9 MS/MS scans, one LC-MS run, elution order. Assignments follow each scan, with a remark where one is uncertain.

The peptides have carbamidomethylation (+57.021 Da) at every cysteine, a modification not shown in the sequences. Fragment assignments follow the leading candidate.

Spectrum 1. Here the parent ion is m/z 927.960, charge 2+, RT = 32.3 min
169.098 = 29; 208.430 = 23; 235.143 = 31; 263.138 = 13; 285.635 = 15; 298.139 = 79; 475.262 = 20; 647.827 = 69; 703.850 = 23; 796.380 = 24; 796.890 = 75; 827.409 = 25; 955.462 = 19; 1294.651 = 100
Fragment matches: int PA (169.098), a2 (235.143), b2 (263.138), int PAE (298.139), y5 (475.262), y12++ (647.827), y15++ (796.380), y8 (827.409), y9 (955.462), y12 (1294.651)
Hits:
#1 VYPAEPELQSHQASAAR via the M+1 peak - 90%

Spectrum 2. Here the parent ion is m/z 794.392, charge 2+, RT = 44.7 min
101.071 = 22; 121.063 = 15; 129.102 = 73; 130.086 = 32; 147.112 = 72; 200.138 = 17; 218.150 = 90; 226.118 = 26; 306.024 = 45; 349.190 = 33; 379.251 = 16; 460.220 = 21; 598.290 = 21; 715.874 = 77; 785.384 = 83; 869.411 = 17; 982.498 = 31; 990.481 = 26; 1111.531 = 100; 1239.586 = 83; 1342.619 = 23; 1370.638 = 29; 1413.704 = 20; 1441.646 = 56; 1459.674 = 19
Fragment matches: Q immonium (101.071), y1-H2O (129.102), y1-NH3 (130.086), y1 (147.112), y2-H2O (200.138), y2 (218.150), y3 (349.190), y4-NH3 (460.220), b5 (598.290), y13++ (715.874), p-H2O++ (785.384), b8 (869.411), b9 (982.498), y9 (990.481), b10 (1111.531), b11 (1239.586), b12 (1370.638), y13-NH3 (1413.704), b13 (1441.646)
Hits:
#1 (ac)-DNGIRPSSLEQMAK - 90%

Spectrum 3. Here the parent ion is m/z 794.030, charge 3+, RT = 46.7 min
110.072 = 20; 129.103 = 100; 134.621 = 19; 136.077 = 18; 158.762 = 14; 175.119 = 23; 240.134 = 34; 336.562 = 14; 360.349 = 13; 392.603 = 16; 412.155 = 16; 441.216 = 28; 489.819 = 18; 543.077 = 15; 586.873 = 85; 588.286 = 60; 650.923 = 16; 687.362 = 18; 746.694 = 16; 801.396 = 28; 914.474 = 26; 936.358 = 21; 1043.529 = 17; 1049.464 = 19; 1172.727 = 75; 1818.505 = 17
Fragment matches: H immonium (110.072), Y immonium (136.077), y1 (175.119), y3 (441.216), y4 (588.286), y5 (687.362), y6 (801.396), y7 (914.474), b8 (936.358), y8 (1043.529), b9 (1049.464)
Hits:
#1 TVM(ox)AHGCYLSAEELNVFHER via the M+1 peak - 90%

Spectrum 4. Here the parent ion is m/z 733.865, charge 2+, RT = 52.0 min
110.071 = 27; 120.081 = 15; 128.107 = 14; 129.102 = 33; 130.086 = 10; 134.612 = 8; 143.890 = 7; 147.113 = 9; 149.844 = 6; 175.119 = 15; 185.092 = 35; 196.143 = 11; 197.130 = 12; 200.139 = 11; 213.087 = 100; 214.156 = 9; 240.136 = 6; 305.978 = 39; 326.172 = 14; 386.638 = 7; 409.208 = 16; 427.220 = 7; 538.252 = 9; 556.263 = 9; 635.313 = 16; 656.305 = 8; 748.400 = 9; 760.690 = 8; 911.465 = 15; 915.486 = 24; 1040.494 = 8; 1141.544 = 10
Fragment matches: H immonium (110.071), y1-H2O (129.102), y1-NH3 (130.086), y1 (147.113), a2 (185.092), b2 (213.087), b3 (326.172), b4-H2O (409.208), b4 (427.220), b5-H2O (538.252), b5 (556.263), y5 (635.313), y6 (748.400), y7 (911.465), y8 (1040.494), y9 (1141.544)
Hits:
#1 (+26)-ADLTEYLSTHYK - 85%

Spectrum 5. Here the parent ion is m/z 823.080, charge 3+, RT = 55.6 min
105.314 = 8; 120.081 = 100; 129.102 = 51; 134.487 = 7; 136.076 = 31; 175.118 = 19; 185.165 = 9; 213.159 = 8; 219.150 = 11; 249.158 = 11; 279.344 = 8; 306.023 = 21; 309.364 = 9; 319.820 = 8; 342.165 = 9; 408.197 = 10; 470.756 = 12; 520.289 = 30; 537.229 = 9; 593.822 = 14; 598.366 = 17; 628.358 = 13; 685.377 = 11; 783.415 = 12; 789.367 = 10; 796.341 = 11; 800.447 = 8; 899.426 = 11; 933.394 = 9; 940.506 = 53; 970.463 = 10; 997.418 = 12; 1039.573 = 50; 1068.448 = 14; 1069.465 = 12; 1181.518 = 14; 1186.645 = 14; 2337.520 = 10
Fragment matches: F immonium (120.081), y1-H2O (129.102), int VI-CO (185.165), int VI (213.159), y3 (408.197), b10++ (470.756), b11++ (520.289), y4 (537.229), b12++ (593.822), b6 (628.358), y6 (796.341), b10 (940.506), y8 (997.418), b11 (1039.573), y9 (1068.448), y10 (1181.518), b12 (1186.645)
Hits:
#1 ATDVKLPSGAVFVIANSCVEM(ox)NK via the M+1 peak - 90%

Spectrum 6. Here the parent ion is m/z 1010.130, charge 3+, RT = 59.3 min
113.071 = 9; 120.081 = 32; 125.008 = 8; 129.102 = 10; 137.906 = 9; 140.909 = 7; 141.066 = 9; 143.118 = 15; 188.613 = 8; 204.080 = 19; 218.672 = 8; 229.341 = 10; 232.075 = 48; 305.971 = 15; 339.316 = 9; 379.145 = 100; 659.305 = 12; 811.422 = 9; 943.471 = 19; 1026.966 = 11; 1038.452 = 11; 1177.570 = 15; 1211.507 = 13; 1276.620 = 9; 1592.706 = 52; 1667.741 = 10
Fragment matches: F immonium (120.081), a2 (204.080), b2 (232.075), b3 (379.145), y5 (659.305), y8 (1038.452), y14 (1592.706)
Hits:
#1 CAFISQASATM(ox)HLPATIGDYTDFYSSR via the M+2 peak - 55%

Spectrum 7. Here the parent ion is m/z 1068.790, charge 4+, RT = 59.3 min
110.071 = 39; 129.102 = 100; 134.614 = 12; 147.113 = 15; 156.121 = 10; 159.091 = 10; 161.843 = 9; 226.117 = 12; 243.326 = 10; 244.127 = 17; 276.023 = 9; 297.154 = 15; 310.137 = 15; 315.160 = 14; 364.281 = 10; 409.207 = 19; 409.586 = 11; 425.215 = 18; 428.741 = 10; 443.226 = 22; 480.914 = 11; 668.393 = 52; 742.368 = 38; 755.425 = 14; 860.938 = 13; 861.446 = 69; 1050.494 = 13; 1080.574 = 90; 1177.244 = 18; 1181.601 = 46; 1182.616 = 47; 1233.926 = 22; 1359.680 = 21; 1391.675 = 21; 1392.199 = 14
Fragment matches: H immonium (110.071), y1-H2O (129.102), y1 (147.113), int DK (244.127), b3-H2O (297.154), int PPD (310.137), b3 (315.160), int PPDV (409.207), b4-H2O (425.215), b4 (443.226), y6 (668.393), b7 (742.368), y7 (755.425), b19++ (1050.494), y10 (1080.574), y11 (1181.601)
Hits:
#1 ADKQEAVFENLDKPGETQVISYEM(ox)LHVTPPMSPPDVLK via the M+3 peak - 50%

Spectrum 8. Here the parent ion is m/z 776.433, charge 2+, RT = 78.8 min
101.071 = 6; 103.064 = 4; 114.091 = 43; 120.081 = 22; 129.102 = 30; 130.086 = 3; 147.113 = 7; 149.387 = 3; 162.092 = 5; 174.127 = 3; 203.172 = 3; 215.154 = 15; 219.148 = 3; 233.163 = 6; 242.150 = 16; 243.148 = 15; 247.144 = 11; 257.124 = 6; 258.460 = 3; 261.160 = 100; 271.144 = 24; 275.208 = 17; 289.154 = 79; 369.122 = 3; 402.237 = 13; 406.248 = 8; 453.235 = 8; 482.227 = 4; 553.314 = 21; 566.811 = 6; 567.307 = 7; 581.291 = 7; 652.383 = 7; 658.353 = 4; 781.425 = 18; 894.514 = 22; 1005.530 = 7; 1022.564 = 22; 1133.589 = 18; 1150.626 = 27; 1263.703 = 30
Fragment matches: Q immonium (101.071), a1 (114.091), F immonium (120.081), y1-H2O (129.102), y1-NH3 (130.086), y1 (147.113), int VF-CO (219.148), int LQ (242.150), int VF (247.144), int QQ (257.124), a2 (261.160), b2-H2O (271.144), y2 (275.208), b2 (289.154), b3 (402.237), y3 (406.248), y4 (553.314), y9-H2O++ (566.811), y9-NH3++ (567.307), y5 (652.383), b5 (658.353), y6 (781.425), y7 (894.514), y8-NH3 (1005.530), y8 (1022.564), y9-NH3 (1133.589), y9 (1150.626), y10 (1263.703)
Hits:
#1 (ac)-VFLQQLEVFMKK - 85%

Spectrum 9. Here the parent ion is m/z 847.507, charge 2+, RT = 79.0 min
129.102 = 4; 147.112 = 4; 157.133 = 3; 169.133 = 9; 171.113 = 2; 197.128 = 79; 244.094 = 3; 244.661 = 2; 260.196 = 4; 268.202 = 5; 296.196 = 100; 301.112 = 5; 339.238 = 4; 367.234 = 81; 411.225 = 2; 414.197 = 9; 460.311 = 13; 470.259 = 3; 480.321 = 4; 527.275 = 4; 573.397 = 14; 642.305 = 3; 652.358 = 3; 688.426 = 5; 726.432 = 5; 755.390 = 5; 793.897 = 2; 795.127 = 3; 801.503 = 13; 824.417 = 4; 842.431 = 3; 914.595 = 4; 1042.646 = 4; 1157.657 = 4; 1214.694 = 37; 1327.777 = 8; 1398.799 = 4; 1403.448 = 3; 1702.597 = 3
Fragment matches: y1-H2O (129.102), y1 (147.112), a2 (169.133), int VA (171.113), b2 (197.128), int DQ (244.094), y2 (260.196), a3 (268.202), b3 (296.196), int GDQ (301.112), a4 (339.238), b4 (367.234), int IGDQ (414.197), y4 (460.311), int DQIL (470.259), b5 (480.321), y5 (573.397), b7 (652.358), y6 (688.426), y7 (801.503), y8 (914.595), y9 (1042.646), y10 (1157.657), y11 (1214.694), y12 (1327.777), y13 (1398.799)
Hits:
#1 (+26)-IGVAIGDQILDLSIIK - 85%

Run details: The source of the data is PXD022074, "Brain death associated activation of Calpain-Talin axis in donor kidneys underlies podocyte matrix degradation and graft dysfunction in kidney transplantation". Species of origin: Homo sapiens. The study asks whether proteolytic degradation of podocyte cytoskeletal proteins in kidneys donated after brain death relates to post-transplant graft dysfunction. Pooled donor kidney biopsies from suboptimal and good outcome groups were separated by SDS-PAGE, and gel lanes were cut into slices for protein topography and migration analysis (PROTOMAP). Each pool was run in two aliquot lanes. Sample conditions: run type: fraction series; material: kidney cortex biopsy, pooled; fraction: gel slice 14. Protein cleavage by trypsin. Acquisition instrument: Q Exactive HF.